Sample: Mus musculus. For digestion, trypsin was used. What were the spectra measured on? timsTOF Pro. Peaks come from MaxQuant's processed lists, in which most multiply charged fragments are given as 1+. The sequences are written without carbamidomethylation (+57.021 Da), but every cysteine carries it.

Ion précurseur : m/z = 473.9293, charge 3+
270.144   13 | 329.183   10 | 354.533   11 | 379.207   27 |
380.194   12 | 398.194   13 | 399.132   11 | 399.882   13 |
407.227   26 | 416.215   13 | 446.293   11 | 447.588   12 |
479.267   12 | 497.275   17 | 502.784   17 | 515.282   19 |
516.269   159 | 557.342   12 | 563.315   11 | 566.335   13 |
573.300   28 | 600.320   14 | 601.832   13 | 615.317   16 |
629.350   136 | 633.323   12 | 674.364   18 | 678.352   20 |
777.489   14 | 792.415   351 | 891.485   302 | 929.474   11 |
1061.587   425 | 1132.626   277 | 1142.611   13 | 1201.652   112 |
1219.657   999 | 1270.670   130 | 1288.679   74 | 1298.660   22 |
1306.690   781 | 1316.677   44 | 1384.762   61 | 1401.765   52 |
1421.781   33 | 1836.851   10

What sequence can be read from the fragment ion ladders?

From precursor m/z 473.9293 and charge 3+, the neutral mass comes to 1418.766 Da.

y series read C-terminus first; origin at water plus a proton (19.018):
y? 379.207: +360.189 = a gap, not read here
y? 516.269: +137.062 = H
y? 629.350: +113.081 = L/I
y? 792.415: +163.065 = Y
y? 891.485: +99.070 = V
y? 1061.587: +170.102 = perhaps A + V, or G + L/I (order unknown)
y? 1132.626: +71.039 = A
y? 1219.657: +87.031 = S
y? 1306.690: +87.033 = S
The whole peptide (MH+) lies 113.08 above the last y ion, matching L/I

That gives LSSA<170.102>VYLH<360.189>; these steps do not settle the rest. L stands for leucine or isoleucine, which have the same mass.

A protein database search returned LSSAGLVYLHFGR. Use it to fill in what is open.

The gap of 170.102 is GL, calculated 170.106.
The gap of 360.189 is FGR, calculated 360.191.
The whole peptide comes to 1418.767 Da, against 1418.766 measured.

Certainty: 0.99
Identified fragments: b3-H2O at 270.144, internal-SAGL at 329.183, y3 at 379.207, y11 3+ at 407.227, b5 at 416.215, y8 2+ at 502.784, y4 at 516.269, y5 at 629.350, y6 at 792.415, y7 at 891.485, y9 at 1061.587, y10 at 1132.626, y11-H2O at 1201.652, y11 at 1219.657, y12-H2O at 1288.679, y12 at 1306.690